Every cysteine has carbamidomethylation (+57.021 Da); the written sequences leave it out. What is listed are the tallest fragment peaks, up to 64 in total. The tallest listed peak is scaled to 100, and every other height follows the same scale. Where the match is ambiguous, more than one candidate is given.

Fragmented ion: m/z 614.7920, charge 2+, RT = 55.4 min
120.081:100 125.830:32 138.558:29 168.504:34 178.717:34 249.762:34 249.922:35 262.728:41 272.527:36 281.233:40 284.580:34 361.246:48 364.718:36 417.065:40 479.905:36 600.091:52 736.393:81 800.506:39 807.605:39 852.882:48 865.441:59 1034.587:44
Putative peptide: DTFEDIM(ox)LTK (confidence 90%)
Modified residues: oxidation on M7
Matched intensity: 30%
Bond coverage: 3 of 9
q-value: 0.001
Organism: Plasmodium berghei
Measured neutral mass: 1227.569 Da
Interpreted peaks:
mz,ion
120.081,imm(F)
361.246,y3
736.393,y6
865.441,y7

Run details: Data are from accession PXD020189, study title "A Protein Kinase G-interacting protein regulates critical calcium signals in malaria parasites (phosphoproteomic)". Sample from Plasmodium berghei ANKA. Experimental condition: strain: ANKA. Proteins were digested with trypsin. Recorded on Orbitrap Fusion Lumos.